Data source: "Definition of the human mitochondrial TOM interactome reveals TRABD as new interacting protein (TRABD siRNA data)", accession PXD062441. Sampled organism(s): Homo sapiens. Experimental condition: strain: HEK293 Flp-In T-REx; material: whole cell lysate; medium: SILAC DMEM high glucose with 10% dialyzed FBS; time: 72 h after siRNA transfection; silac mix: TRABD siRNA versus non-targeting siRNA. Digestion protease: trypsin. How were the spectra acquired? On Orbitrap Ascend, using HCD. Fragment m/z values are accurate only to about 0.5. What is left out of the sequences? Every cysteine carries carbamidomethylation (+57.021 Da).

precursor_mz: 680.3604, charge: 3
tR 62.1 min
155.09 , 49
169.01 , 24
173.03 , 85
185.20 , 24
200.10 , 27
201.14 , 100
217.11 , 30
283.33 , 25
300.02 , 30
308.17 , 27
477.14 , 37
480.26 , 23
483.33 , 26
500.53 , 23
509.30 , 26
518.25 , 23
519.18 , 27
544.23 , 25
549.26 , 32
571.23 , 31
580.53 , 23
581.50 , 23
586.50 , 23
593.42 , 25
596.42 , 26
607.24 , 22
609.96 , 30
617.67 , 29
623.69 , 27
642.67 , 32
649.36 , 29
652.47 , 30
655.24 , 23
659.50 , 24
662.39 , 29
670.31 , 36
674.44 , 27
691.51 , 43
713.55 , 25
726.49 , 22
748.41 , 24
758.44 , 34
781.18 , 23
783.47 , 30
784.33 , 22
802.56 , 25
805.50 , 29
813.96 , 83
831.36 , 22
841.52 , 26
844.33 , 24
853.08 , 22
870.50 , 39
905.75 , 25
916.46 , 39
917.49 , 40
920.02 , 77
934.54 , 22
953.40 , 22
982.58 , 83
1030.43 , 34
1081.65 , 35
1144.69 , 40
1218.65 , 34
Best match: AEVIMNYHVGETVLSLQK[+8.0142] (99%)
Molecular formula: C84[13C]6H147N21[15N]2O28S
Calculated monoisotopic mass: 2038.0649 Da
Precursor mass error: -2.7 ppm
Explained intensity: 40%
Protein match: Splicing factor 3B subunit 3 (SF3B3, Q15393)
Position in protein: 1089-1106
Organism: Homo sapiens
Order not fixed by the main ion series: A1-E2, G10-V13, S15-Q17
Explained peaks: 201.14 b2 | 173.03 a2 | 813.96 y14^2 | 982.58 y9 | 920.02 y16^2 | 155.09 y1 | 691.51 y12^2 | 870.50 y15^2 | 1081.65 y10 | 1218.65 y11 | 300.02 b3 | 609.96 y11^2 | 674.44 precursor-18^3 | 596.42 y5 | 483.33 y4 | 544.23 b5 | 713.55 b13-18^2 | 748.41 y13^2